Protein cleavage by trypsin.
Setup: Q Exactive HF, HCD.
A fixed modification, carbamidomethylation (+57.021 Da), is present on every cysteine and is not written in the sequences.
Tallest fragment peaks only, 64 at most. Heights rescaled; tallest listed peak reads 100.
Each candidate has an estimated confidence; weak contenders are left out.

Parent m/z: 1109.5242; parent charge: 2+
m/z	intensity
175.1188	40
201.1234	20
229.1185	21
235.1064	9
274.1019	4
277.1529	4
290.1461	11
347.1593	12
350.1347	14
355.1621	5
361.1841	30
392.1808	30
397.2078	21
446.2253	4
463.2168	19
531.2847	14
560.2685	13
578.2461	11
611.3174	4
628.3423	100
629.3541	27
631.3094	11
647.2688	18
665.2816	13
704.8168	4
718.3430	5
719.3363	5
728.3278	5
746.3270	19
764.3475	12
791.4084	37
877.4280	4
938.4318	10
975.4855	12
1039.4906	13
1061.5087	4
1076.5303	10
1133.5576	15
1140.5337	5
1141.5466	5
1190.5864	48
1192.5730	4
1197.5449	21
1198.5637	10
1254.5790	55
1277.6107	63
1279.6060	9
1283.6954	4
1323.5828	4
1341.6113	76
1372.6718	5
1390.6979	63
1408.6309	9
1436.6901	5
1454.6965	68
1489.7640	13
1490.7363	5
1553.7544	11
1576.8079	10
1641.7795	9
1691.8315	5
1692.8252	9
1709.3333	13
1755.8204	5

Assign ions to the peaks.
175.1188 -> y1 +R, 290.1461 -> y2 +D, 361.1841 -> y3 +A, 531.2847 -> y5 +GI, 628.3423 -> y6 +P, 791.4084 -> y7 +Y, 938.4318 -> y8 +M(ox), 1039.4906 -> y9 +T, 1140.5337 -> y10 +T, 1197.5449 -> y11 +G, 1254.5790 -> y12 +G, 1341.6113 -> y13 +S, 1454.6965 -> y14 +L, 1553.7544 -> y15 +V, 1755.8204 -> y17 +N(deam)S, 229.1185 -> b2 +DL, 392.1808 -> b3 +Y, 463.2168 -> b4 +A, 578.2461 -> b5 +N(deam), 665.2816 -> b6 +S, 764.3475 -> b7 +V, 877.4280 -> b8 +L, 611.3174 -> y6-NH3, 975.4855 -> y9-CH4SO, 1133.5576 -> y11-CH4SO, 1190.5864 -> y12-CH4SO, 1277.6107 -> y13-CH4SO, 1323.5828 -> y13-H2O, 1390.6979 -> y14-CH4SO, 1436.6901 -> y14-H2O, 719.3363 -> y14-NH3²⁺, 1489.7640 -> y15-CH4SO, 1576.8079 -> y16-CH4SO, 1691.8315 -> y17-CH4SO, 647.2688 -> b6-H2O, 746.3270 -> b7-H2O, 201.1234 -> a2, 235.1064 -> YA internal, 274.1019 -> AN(deam)S internal, 277.1529 -> LY internal, 350.1347 -> YAN(deam) internal, 1141.5466 -> y10 isotope, 1692.8252 -> y17-CH4SO isotope

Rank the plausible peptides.
DLYAN(deam)SVLSGGTTM(ox)YPGIADR
Estimated confidence: 98%
Close rivals: none found